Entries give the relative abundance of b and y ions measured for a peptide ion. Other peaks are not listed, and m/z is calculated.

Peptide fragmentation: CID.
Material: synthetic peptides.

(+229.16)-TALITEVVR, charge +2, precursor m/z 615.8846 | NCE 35
* 175.119 <11%> "y(1)"
* 274.187 <4%> "y(2)"
* 331.218 <23%> "b(1)"
* 358.719 <3%> "y(6)(2+)"
* 373.256 <54%> "y(3)"
* 402.255 <31%> "b(2)"
* 502.298 <6%> "y(4)"
* 515.339 <58%> "b(3)"
* 603.346 <23%> "y(5)"
* 628.423 <50%> "b(4)"
* 716.430 <36%> "y(6)"
* 729.471 <24%> "b(5)"
* 829.514 <34%> "y(7)"
* 858.513 <100%> "b(6)"
* 900.551 <57%> "y(8)"
* 957.582 <64%> "b(7)"
* 1056.650 <37%> "b(8)"

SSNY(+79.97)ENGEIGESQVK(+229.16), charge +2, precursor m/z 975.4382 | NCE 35
* 376.276 <39%> "y(1)"
* 475.344 <16%> "y(2)"
* 532.144 <9%> "b(4)"
* 559.816 <1%> "y(8)(2+)"
* 588.327 <1%> "y(9)(2+)"
* 603.403 <12%> "y(3)"
* 645.349 <3%> "y(10)(2+)"
* 661.187 <13%> "b(5)"
* 690.435 <41%> "y(4)"
* 775.229 <6%> "b(6)"
* 819.477 <13%> "y(5)"
* 831.385 <7%> "y(12)(2+)"
* 832.251 <7%> "b(7)"
* 876.499 <100%> "y(6)"
* 888.406 <13%> "y(13)(2+)"
* 961.294 <11%> "b(8)"
* 989.583 <34%> "y(7)"
* 1074.378 <14%> "b(9)"
* 1118.625 <8%> "y(8)"
* 1131.399 <3%> "b(10)"
* 1175.647 <15%> "y(9)"
* 1260.442 <5%> "b(11)"
* 1289.690 <7%> "y(10)"
* 1347.474 <2%> "b(12)"
* 1418.732 <3%> "y(11)"
* 1475.532 <2%> "b(13)"
* 1574.601 <4%> "b(14)"

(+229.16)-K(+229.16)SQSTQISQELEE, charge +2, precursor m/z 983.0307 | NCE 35
* 559.832 <21%> "b(6)(2+)"
* 587.428 <11%> "b(1)"
* 616.374 <19%> "b(7)(2+)"
* 659.890 <10%> "b(8)(2+)"
* 674.460 <5%> "b(2)"
* 723.919 <29%> "b(9)(2+)"
* 734.320 <21%> "y(6)"
* 788.441 <100%> "b(10)(2+)"
* 802.519 <10%> "b(3)"
* 844.983 <51%> "b(11)(2+)"
* 847.404 <10%> "y(7)"
* 889.551 <8%> "b(4)"
* 909.504 <76%> "b(12)(2+)"
* 990.598 <3%> "b(5)"
* 1076.511 <1%> "y(9)"
* 1118.657 <22%> "b(6)"
* 1163.543 <1%> "y(10)"
* 1231.741 <16%> "b(7)"
* 1291.601 <2%> "y(11)"
* 1318.773 <8%> "b(8)"
* 1446.832 <5%> "b(9)"
* 1575.874 <1%> "b(10)"

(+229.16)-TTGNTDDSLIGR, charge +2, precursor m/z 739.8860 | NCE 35
* 232.140 <1%> "y(2)"
* 331.218 <5%> "b(1)"
* 345.224 <2%> "y(3)"
* 388.201 <1%> "y(7)(2+)"
* 432.266 <3%> "b(2)"
* 458.309 <2%> "y(4)"
* 489.287 <2%> "b(3)"
* 545.341 <100%> "y(5)"
* 603.330 <4%> "b(4)"
* 660.367 <54%> "y(6)"
* 704.378 <3%> "b(5)"
* 775.394 <4%> "y(7)"
* 819.405 <59%> "b(6)"
* 876.442 <2%> "y(8)"
* 934.432 <72%> "b(7)"
* 990.485 <2%> "y(9)"
* 1021.464 <5%> "b(8)"
* 1047.506 <6%> "y(10)"
* 1134.548 <9%> "b(9)"
* 1148.554 <9%> "y(11)"
* 1247.632 <5%> "b(10)"
* 1304.653 <4%> "b(11)"

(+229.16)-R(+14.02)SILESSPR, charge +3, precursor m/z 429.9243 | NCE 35
* 136.589 <12%> "y(2)(2+)"
* 175.119 <15%> "y(1)"
* 180.106 <4%> "y(3)(2+)"
* 200.647 <18%> "b(1)(2+)"
* 223.622 <100%> "y(4)(2+)"
* 244.163 <22%> "b(2)(2+)"
* 272.172 <26%> "y(2)"
* 288.143 <19%> "y(5)(2+)"
* 300.705 <11%> "b(3)(2+)"
* 344.685 <23%> "y(6)(2+)"
* 357.247 <21%> "b(4)(2+)"
* 359.204 <16%> "y(3)"
* 400.287 <70%> "b(1)"
* 401.227 <33%> "y(7)(2+)"
* 421.768 <57%> "b(5)(2+)"
* 444.743 <46%> "y(8)(2+)"
* 446.236 <100%> "y(4)"
* 465.285 <17%> "b(6)(2+)"
* 487.319 <47%> "b(2)"
* 508.801 <72%> "b(7)(2+)"
* 557.327 <21%> "b(8)(2+)"
* 575.278 <72%> "y(5)"
* 600.403 <7%> "b(3)"
* 688.362 <19%> "y(6)"
* 713.487 <3%> "b(4)"
* 801.446 <12%> "y(7)"
* 842.530 <2%> "b(5)"
* 888.479 <5%> "y(8)"
* 929.562 <1%> "b(6)"
* 1016.594 <2%> "b(7)"

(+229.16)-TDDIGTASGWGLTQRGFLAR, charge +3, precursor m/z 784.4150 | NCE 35
* 331.218 <2%> "b(1)"
* 359.240 <1%> "y(3)"
* 446.245 <15%> "b(2)"
* 474.772 <1%> "y(8)(2+)"
* 506.309 <2%> "y(4)"
* 559.825 <5%> "y(10)(2+)"
* 561.272 <44%> "b(3)"
* 563.330 <11%> "y(5)"
* 652.865 <3%> "y(11)(2+)"
* 674.356 <8%> "b(4)"
* 681.375 <3%> "y(12)(2+)"
* 719.431 <1%> "y(6)"
* 724.891 <4%> "y(13)(2+)"
* 731.377 <8%> "b(5)"
* 760.410 <6%> "y(14)(2+)"
* 810.934 <3%> "y(15)(2+)"
* 832.425 <5%> "b(6)"
* 839.445 <8%> "y(16)(2+)"
* 894.958 <10%> "b(15)(2+)"
* 895.987 <100%> "y(17)(2+)"
* 903.462 <6%> "b(7)"
* 923.468 <3%> "b(16)(2+)"
* 948.537 <1%> "y(8)"
* 953.500 <37%> "y(18)(2+)"
* 990.494 <4%> "b(8)"
* 997.003 <12%> "b(17)(2+)"
* 1011.014 <10%> "y(19)(2+)"
* 1047.516 <9%> "b(9)"
* 1053.545 <17%> "b(18)(2+)"
* 1061.621 <9%> "y(9)"
* 1089.063 <23%> "b(19)(2+)"
* 1233.595 <2%> "b(10)"
* 1290.616 <2%> "b(11)"
* 1403.700 <2%> "b(12)"

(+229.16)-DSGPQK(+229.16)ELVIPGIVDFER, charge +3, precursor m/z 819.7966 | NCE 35
* 345.197 <9%> "b(1)"
* 432.229 <3%> "b(2)"
* 451.230 <27%> "y(3)"
* 466.745 <2%> "y(8)(2+)"
* 489.251 <3%> "b(3)"
* 523.287 <1%> "y(9)(2+)"
* 536.314 <15%> "b(6)(2+)"
* 566.257 <3%> "y(4)"
* 600.835 <41%> "b(7)(2+)"
* 657.377 <66%> "b(8)(2+)"
* 665.325 <4%> "y(5)"
* 706.911 <99%> "b(9)(2+)"
* 714.362 <4%> "b(5)"
* 763.453 <76%> "b(10)(2+)"
* 778.409 <2%> "y(6)"
* 835.431 <7%> "y(7)"
* 840.490 <4%> "b(12)(2+)"
* 872.514 <8%> "y(13)(2+)"
* 897.032 <5%> "b(13)(2+)"
* 932.484 <100%> "y(8)"
* 936.543 <1%> "y(14)(2+)"
* 946.567 <4%> "b(14)(2+)"
* 985.070 <4%> "y(15)(2+)"
* 1004.080 <20%> "b(15)(2+)"
* 1013.580 <10%> "y(16)(2+)"
* 1045.568 <26%> "y(9)"
* 1057.096 <28%> "y(17)(2+)"
* 1071.620 <1%> "b(6)"
* 1077.614 <2%> "b(16)(2+)"
* 1142.135 <13%> "b(17)(2+)"
* 1144.636 <19%> "y(10)"
* 1200.662 <1%> "b(7)"
* 1257.720 <13%> "y(11)"
* 1313.747 <2%> "b(8)"
* 1386.763 <4%> "y(12)"
* 1412.815 <6%> "b(9)"
* 1525.899 <10%> "b(10)"

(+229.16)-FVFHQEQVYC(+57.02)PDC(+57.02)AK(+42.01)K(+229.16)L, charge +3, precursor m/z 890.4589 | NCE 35
* 377.239 <3%> "b(1)"
* 380.721 <2%> "b(4)(2+)"
* 444.750 <16%> "b(5)(2+)"
* 445.770 <2%> "y(5)(2+)"
* 476.307 <6%> "b(2)"
* 489.360 <13%> "y(2)"
* 509.271 <22%> "b(6)(2+)"
* 551.810 <13%> "y(7)(2+)"
* 573.301 <90%> "b(7)(2+)"
* 622.835 <66%> "b(8)(2+)"
* 623.375 <75%> "b(3)"
* 631.825 <17%> "y(8)(2+)"
* 659.465 <14%> "y(3)"
* 704.367 <61%> "b(9)(2+)"
* 713.357 <17%> "y(9)(2+)"
* 730.502 <14%> "y(4)"
* 760.434 <23%> "b(4)"
* 762.891 <4%> "y(10)(2+)"
* 784.382 <62%> "b(10)(2+)"
* 826.921 <3%> "y(11)(2+)"
* 832.908 <1%> "b(11)(2+)"
* 955.471 <2%> "y(13)(2+)"
* 970.437 <6%> "b(13)(2+)"
* 1005.560 <10%> "y(6)"
* 1017.536 <9%> "b(6)"
* 1024.001 <1%> "y(14)(2+)"
* 1091.008 <12%> "b(15)(2+)"
* 1102.613 <100%> "y(7)"
* 1145.594 <6%> "b(7)"
* 1147.069 <3%> "y(16)(2+)"
* 1244.662 <11%> "b(8)"
* 1262.643 <33%> "y(8)"
* 1407.726 <11%> "b(9)"
* 1425.707 <23%> "y(9)"
* 1524.775 <4%> "y(10)"
* 1567.756 <6%> "b(10)"

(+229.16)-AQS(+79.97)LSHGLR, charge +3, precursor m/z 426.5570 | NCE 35
* 173.116 <1%> "y(3)(2+)"
* 175.119 <28%> "y(1)"
* 241.645 <100%> "y(4)(2+)"
* 285.161 <63%> "y(5)(2+)"
* 288.203 <8%> "y(2)"
* 301.207 <6%> "b(1)"
* 341.703 <96%> "y(6)(2+)"
* 345.224 <90%> "y(3)"
* 429.266 <4%> "b(2)"
* 467.223 <16%> "b(6)(2+)"
* 482.283 <68%> "y(4)"
* 489.232 <5%> "y(8)(2+)"
* 495.734 <11%> "b(7)(2+)"
* 552.276 <19%> "b(8)(2+)"
* 569.315 <67%> "y(5)"
* 596.264 <3%> "b(3)"
* 709.348 <4%> "b(4)"
* 796.380 <3%> "b(5)"

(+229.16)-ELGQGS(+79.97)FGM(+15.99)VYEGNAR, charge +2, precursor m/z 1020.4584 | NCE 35
* 359.213 <38%> "b(1)"
* 360.199 <6%> "y(3)"
* 417.220 <69%> "y(4)"
* 472.297 <48%> "b(2)"
* 529.318 <32%> "b(3)"
* 546.263 <31%> "y(5)"
* 580.264 <2%> "y(10)(2+)"
* 657.377 <50%> "b(4)"
* 692.274 <8%> "y(12)(2+)"
* 709.326 <72%> "y(6)"
* 714.398 <32%> "b(5)"
* 756.303 <3%> "y(13)(2+)"
* 784.814 <59%> "y(14)(2+)"
* 808.395 <42%> "y(7)"
* 841.356 <6%> "y(15)(2+)"
* 955.430 <49%> "y(8)"
* 1012.452 <8%> "y(9)"
* 1028.465 <2%> "b(7)"
* 1085.487 <9%> "b(8)"
* 1159.520 <100%> "y(10)"
* 1232.522 <11%> "b(9)"
* 1326.518 <8%> "y(11)"
* 1331.590 <24%> "b(10)"
* 1383.540 <19%> "y(12)"
* 1494.654 <24%> "b(11)"
* 1568.620 <15%> "y(14)"
* 1623.696 <26%> "b(12)"
* 1680.718 <2%> "b(13)"
* 1681.704 <29%> "y(15)"
* 1794.761 <4%> "b(14)"
* 1865.798 <9%> "b(15)"